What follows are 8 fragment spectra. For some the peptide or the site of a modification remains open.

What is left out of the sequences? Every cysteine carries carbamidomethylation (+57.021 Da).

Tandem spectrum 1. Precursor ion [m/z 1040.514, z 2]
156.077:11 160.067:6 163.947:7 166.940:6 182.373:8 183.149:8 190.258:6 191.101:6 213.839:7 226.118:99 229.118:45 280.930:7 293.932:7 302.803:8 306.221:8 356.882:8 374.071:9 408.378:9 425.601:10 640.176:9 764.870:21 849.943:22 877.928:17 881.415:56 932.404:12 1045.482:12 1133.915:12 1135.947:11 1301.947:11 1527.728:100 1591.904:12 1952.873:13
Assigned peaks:
y12: 1527.73
y7: 881.42
b2: 229.12
y1: 156.08
Best candidate: VEVPQPLSWYPEELAWH
Match confidence: leaning

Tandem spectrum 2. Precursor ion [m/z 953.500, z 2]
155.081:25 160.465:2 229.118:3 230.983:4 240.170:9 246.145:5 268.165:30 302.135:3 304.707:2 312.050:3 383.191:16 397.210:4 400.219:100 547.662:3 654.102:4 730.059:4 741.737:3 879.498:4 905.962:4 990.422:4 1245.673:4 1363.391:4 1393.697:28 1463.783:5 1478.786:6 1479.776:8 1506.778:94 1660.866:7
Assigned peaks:
y4: 400.22
b14: 1506.78
int(LPG): 268.17
b13: 1393.70
int(PG): 155.08
y4-NH3: 383.19
b16: 1660.87
a14: 1478.79
y2: 246.15
b4-H2O: 397.21
b8: 879.50
y2-NH3: 229.12
b3: 302.14
Best candidate: VDSILLTHIGDDNLPGIN
Match confidence: fairly confident
Protein's organism: Mus musculus; Peptide ends: one end was not made by the enzyme

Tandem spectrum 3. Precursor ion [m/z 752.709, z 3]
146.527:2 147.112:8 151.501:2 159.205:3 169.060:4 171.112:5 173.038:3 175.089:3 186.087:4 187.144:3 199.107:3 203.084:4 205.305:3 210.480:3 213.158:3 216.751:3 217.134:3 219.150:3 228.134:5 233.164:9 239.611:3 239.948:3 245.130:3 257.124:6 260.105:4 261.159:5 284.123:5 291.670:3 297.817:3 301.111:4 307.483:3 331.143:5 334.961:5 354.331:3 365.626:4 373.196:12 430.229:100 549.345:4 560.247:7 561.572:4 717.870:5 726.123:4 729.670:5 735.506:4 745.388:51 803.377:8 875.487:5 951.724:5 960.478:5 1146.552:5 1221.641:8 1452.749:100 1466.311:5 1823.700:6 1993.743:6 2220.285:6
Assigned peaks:
y14: 1452.75
y4: 430.23
y7: 745.39
y7++: 373.20
y1: 147.11
b5: 560.25
int(QQ): 257.12
int(PGE): 284.12
y14-H2O++: 717.87
int(LG): 171.11
b3: 331.14
y9: 960.48
b2: 203.08
int(GQ): 186.09
int(MQ): 260.11
a2: 175.09
int(TP): 199.11
int(PF-CO): 217.13
int(PF): 245.13
Best candidate: AMQQTPFPPLGQTNPAFPGEK
Match confidence: fairly confident
Protein's organism: Mus musculus; Peptide ends: one end was not made by the enzyme

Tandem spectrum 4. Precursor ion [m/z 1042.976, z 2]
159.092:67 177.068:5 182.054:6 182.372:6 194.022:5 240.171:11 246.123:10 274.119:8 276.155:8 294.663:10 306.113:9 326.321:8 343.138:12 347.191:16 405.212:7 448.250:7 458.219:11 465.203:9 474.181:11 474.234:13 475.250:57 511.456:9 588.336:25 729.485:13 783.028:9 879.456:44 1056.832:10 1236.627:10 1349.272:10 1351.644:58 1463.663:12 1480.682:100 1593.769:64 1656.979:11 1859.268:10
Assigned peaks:
y12: 1480.68
immonium W: 159.09
y13: 1593.77
y11: 1351.64
y4: 475.25
y7: 879.46
y5: 588.34
y3: 347.19
int(SSWL): 474.23
y12-NH3: 1463.66
y4-NH3: 458.22
b4-H2O: 474.18
y10: 1236.63
int(SW-CO): 246.12
b3: 306.11
int(SW): 274.12
y2: 276.16
int(QYI): 405.21
Best candidate: MSSWLEDEEVQYIQAEK
Match confidence: confident
Protein's organism: Mus musculus; Peptide ends: one end was not made by the enzyme

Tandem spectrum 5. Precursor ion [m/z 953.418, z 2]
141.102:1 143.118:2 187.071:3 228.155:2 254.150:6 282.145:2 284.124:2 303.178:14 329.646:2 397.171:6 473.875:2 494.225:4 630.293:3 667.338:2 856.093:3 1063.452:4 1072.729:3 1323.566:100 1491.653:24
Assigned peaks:
y9: 1323.57
y11: 1491.65
y2: 303.18
b4-H2O: 397.17
y7: 1063.45
b5-H2O: 494.23
b2: 187.07
int(DPA): 284.12
b3-H2O: 282.15
Best candidate: EGIDPAPYYW[+31.9898]YTDQR
Match confidence: doubtful

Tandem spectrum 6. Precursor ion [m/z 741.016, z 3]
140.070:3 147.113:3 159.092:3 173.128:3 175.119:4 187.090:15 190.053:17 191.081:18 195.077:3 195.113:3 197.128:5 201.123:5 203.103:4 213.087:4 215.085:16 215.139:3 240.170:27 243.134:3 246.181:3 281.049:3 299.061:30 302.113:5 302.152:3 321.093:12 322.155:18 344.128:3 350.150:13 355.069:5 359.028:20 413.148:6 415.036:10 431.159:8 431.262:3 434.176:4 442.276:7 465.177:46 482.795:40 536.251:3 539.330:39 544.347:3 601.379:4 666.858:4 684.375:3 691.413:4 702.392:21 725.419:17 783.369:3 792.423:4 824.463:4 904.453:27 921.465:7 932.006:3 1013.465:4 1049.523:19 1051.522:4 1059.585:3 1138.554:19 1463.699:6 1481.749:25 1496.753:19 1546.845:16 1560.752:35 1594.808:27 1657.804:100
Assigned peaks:
y14: 1657.80
b3: 465.18
y13: 1560.75
y13-CH4SO: 1496.75
a2: 322.16
b2: 350.15
y12: 1463.70
int(PGF): 302.15
y1: 147.11
y6: 783.37
immonium W: 159.09
Best candidate: YWDVPPPGFEHITPM[+15.9949]QYK
Match confidence: doubtful

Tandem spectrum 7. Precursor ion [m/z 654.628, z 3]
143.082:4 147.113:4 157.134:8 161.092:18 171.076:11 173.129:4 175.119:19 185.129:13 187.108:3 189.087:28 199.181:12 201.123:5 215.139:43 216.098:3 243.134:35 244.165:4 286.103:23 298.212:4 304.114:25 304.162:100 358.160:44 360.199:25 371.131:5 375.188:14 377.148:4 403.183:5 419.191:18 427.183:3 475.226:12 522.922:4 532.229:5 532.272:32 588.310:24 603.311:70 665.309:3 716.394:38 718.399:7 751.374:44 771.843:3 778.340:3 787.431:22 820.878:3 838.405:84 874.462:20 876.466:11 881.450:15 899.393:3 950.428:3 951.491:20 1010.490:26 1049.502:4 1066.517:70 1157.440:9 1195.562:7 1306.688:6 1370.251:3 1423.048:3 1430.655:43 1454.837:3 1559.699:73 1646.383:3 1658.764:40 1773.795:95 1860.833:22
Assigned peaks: no assignments
Best candidate: no confident match

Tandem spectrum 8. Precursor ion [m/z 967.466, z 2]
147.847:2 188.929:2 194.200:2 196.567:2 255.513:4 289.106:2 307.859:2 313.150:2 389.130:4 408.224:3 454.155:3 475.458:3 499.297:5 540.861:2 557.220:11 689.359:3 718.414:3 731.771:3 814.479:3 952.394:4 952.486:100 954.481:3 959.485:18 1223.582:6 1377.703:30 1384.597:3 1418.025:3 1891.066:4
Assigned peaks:
y10: 952.49
y15: 1377.70
b6: 557.22
y5: 499.30
b4: 389.13
y15++: 689.36
int(PAGS): 313.15
Best candidate: ESGDPAPAGSIPPSGDGVAPR
Match confidence: tentative

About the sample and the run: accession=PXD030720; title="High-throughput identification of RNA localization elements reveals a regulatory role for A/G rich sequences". The origin of the sample is Mus musculus. The study identifies RNA sequence elements in mouse 3′ UTRs that direct transcripts to neurites, using a massively parallel reporter assay in neuronal cell lines. Proteins binding the identified localization elements were found by pull-down with desthiobiotinylated RNA probes from lysates of differentiated CAD or N2a cells, followed by LC-MS/MS. Digestion: trypsin. MS used: Q Exactive HF. Processing: isotope clusters collapsed and converted to charge 1; other peaks left as measured.